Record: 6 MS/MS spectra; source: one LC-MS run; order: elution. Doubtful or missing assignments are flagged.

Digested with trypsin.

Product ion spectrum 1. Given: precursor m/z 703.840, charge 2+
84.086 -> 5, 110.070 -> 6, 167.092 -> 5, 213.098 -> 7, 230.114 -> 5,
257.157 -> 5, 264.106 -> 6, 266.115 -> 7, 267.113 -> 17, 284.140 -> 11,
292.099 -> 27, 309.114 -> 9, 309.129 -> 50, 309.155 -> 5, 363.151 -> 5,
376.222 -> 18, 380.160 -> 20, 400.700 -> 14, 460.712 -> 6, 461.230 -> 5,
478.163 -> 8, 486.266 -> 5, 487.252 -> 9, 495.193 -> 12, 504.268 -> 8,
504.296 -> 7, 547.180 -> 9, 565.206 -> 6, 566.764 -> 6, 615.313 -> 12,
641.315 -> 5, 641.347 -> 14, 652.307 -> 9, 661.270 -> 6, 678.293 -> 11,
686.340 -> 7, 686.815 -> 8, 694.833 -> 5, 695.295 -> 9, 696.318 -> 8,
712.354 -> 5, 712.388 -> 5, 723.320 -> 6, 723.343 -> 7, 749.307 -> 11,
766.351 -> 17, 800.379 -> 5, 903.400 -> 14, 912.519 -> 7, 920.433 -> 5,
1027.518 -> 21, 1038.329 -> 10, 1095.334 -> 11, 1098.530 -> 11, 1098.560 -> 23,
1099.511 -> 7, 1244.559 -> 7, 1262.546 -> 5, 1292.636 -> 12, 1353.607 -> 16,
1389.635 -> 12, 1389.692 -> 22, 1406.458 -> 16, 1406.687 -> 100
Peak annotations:
| m/z | ion |
|---|---|
| 376.222 | y3+ |
| 504.268 | y4+ |
| 641.347 | y5+ |
| 712.388 | y6+ |
| 1027.518 | y9+ |
| 1098.560 | y10+ |
| 1292.636 | y11+ |
| 309.129 | b2+ |
| 380.160 | b3+ |
| 495.193 | b4+ |
| 766.351 | b7+ |
| 903.400 | b8+ |
| 566.764 | b10++ |
| 486.266 | y4-H2O+ |
| 487.252 | y4-NH3+ |
| 292.099 | b2-NH3+ |
| 478.163 | b4-NH3+ |
| 565.206 | b5-NH3+ |
| 678.293 | b6-NH3+ |
| 749.307 | b7-NH3+ |
| 694.833 | precursor-H2O++ |
| 1406.687 | precursor+ |
| 230.114 | int. QT |
| 110.070 | immonium H |
Call: NH[Carbamidomethyl]ADSLAHQTQK
Confidence in the match: medium, 65%
Competing matches: [Carbamidomethyl]-NHADSLAHQTQK, very low, 20%
The site of the modification is ambiguous.

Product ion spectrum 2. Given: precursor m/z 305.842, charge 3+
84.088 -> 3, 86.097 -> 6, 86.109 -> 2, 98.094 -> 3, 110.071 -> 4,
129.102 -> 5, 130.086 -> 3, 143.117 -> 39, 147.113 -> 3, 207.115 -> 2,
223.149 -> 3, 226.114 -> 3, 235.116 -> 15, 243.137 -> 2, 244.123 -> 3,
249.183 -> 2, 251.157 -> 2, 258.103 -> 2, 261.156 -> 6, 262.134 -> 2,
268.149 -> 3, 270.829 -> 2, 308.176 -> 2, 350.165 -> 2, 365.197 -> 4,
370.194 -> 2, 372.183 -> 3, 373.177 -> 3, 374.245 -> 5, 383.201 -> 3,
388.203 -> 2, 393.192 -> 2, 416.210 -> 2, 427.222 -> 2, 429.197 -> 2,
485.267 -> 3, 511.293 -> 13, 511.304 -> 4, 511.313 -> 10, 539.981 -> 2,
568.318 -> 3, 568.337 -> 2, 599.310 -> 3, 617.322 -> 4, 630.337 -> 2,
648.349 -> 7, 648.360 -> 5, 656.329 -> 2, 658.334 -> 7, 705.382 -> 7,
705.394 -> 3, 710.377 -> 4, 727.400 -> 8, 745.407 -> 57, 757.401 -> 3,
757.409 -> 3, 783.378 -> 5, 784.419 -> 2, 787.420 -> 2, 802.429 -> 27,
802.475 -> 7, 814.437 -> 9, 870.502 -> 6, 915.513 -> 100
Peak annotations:
| m/z | ion |
|---|---|
| 147.113 | y1+ |
| 261.156 | y2+ |
| 374.245 | y3+ |
| 511.304 | y4+ |
| 648.360 | y5+ |
| 745.407 | y6+ |
| 129.102 | y1-H2O+ |
| 130.086 | y1-NH3+ |
| 143.117 | a1+ |
| 915.513 | precursor+ |
| 365.197 | int. HIN |
| 599.310 | int. PHHIN |
| 86.097 | immonium L/I |
| 110.071 | immonium H |
Call: [Carbamidomethyl]-LPHHINK
Confidence in the match: very low, 20%
Competing matches: LPH[Carbamidomethyl]HINK, very low, 10%; LPHH[Carbamidomethyl]INK, very low, 5%
The site of the modification is ambiguous.

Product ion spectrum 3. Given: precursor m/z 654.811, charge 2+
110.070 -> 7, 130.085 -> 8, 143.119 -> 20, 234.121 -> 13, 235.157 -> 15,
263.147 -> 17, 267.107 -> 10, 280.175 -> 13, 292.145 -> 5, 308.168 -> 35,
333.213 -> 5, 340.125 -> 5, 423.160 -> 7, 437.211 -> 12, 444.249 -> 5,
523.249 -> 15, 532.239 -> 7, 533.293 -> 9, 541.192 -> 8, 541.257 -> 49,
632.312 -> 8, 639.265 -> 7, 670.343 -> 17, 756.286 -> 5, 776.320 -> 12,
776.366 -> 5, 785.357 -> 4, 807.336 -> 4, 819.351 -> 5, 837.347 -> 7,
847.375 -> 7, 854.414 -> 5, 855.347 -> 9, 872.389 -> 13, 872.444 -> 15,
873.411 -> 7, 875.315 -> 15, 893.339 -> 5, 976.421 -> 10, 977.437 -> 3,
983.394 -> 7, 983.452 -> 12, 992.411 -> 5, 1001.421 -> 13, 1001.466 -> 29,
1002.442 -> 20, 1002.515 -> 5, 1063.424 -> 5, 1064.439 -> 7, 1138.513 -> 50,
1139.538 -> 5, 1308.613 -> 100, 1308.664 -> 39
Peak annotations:
| m/z | ion |
|---|---|
| 333.213 | y3+ |
| 533.293 | y5+ |
| 670.343 | y6+ |
| 1001.466 | y9+ |
| 1138.513 | y10+ |
| 308.168 | b2+ |
| 437.211 | b3+ |
| 639.265 | b5+ |
| 776.320 | b6+ |
| 847.375 | b7+ |
| 976.421 | b8+ |
| 1063.424 | b9+ |
| 130.085 | y1-NH3+ |
| 444.249 | y4-H2O+ |
| 854.414 | y8-H2O+ |
| 983.452 | y9-H2O+ |
| 143.119 | a1+ |
| 280.175 | a2+ |
| 1308.613 | precursor+ |
| 340.125 | int. SDH |
| 110.070 | immonium H |
Call: [Carbamidomethyl]-LHESDHAESVK
Confidence in the match: medium, 80%
Competing matches: LH[Carbamidomethyl]ESDHAESVK, very low, 10%
The site of the modification is ambiguous.

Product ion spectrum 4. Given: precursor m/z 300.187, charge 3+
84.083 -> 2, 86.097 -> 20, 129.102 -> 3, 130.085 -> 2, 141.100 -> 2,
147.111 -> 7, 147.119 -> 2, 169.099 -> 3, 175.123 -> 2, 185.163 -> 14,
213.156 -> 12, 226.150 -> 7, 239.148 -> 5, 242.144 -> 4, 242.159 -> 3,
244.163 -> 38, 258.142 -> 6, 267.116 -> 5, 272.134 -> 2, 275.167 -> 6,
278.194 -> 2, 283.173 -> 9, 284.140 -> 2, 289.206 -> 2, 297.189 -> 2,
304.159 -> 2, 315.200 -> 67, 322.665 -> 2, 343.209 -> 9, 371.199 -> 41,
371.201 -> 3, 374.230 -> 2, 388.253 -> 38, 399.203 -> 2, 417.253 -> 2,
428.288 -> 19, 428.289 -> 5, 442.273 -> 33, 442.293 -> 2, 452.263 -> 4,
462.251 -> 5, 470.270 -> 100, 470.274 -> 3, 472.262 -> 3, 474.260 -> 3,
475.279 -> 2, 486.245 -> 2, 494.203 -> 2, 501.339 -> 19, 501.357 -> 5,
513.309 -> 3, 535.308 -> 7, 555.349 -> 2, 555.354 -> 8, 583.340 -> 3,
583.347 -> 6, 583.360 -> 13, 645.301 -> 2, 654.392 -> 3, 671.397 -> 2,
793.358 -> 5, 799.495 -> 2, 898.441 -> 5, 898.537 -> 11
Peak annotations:
| m/z | ion |
|---|---|
| 147.111 | y1+ |
| 244.163 | y2+ |
| 315.200 | y3+ |
| 428.288 | y4+ |
| 371.201 | b3+ |
| 470.274 | b4+ |
| 583.360 | b5+ |
| 654.392 | b6+ |
| 129.102 | y1-H2O+ |
| 130.085 | y1-NH3+ |
| 297.189 | y3-H2O+ |
| 239.148 | b2-NH3+ |
| 452.263 | b4-H2O+ |
| 283.173 | b5-H2O++ |
| 343.209 | a3+ |
| 442.273 | a4+ |
| 555.354 | a5+ |
| 86.097 | immonium L/I |
Call: VRDVIAPK with an M+1 precursor
Confidence in the match: high, 99%
Intensity explained: 41%; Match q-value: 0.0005

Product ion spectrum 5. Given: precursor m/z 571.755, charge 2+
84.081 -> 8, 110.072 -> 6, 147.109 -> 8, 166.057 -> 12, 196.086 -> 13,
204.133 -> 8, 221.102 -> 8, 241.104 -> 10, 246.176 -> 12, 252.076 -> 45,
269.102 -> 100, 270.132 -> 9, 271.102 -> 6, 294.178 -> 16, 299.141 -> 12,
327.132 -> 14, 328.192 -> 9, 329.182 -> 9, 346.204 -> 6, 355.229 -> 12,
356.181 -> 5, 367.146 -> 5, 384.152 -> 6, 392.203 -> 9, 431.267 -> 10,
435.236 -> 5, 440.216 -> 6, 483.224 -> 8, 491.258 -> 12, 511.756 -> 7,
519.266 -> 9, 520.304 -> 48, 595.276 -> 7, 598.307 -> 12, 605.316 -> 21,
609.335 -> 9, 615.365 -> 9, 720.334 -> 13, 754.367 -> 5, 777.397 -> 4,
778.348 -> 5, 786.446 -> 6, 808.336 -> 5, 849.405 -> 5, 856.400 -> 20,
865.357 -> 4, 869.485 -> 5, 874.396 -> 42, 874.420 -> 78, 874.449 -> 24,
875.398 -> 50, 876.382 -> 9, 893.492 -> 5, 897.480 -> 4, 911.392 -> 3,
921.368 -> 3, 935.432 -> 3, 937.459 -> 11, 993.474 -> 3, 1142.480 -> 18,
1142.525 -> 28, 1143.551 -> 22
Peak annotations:
| m/z | ion |
|---|---|
| 204.133 | y2+ |
| 392.203 | y4+ |
| 491.258 | y5+ |
| 605.316 | y6+ |
| 720.334 | y7+ |
| 874.420 | y9+ |
| 269.102 | b2+ |
| 808.336 | b8+ |
| 921.368 | b9-H2O+ |
| 384.152 | int. PGN[Deamidated]N |
| 84.081 | immonium K-NH3 |
| 110.072 | immonium H |
Call: MHPGN[Deamidated]NVGMGK
Confidence in the match: medium, 70%
Competing matches: MHPGNN[Deamidated]VGMGK, very low, 25%
The site of the modification is ambiguous.

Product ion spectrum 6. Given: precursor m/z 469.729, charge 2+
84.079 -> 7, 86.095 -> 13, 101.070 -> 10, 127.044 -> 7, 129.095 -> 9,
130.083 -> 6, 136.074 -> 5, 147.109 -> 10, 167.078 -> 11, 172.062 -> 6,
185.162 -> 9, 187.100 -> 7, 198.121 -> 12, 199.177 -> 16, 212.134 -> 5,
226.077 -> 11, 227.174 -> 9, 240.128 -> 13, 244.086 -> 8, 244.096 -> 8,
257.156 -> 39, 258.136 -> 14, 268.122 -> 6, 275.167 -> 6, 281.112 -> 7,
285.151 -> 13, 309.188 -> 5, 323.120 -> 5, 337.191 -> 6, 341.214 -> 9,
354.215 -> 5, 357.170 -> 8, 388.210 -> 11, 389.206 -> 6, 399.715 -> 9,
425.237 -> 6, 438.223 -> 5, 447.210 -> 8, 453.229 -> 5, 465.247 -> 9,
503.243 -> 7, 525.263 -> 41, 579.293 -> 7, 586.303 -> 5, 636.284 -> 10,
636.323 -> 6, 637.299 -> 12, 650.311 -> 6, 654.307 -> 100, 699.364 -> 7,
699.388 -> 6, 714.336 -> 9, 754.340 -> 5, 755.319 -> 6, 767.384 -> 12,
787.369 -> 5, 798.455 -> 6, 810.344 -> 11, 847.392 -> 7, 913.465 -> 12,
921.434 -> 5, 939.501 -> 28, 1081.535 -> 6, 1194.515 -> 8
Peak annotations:
| m/z | ion |
|---|---|
| 147.109 | y1+ |
| 275.167 | y2+ |
| 438.223 | y3+ |
| 525.263 | y4+ |
| 654.307 | y5+ |
| 767.384 | y6+ |
| 285.151 | b2+ |
| 130.083 | y1-NH3+ |
| 636.284 | y5-H2O+ |
| 268.122 | b2-NH3+ |
| 257.156 | a2+ |
| 84.079 | immonium K-NH3 |
| 86.095 | immonium L/I |
| 101.070 | immonium Q |
| 136.074 | immonium Y |
Call: [Carbamidomethyl]-NLESYQK
Confidence in the match: fairly high, 85%
Intensity explained: 41%; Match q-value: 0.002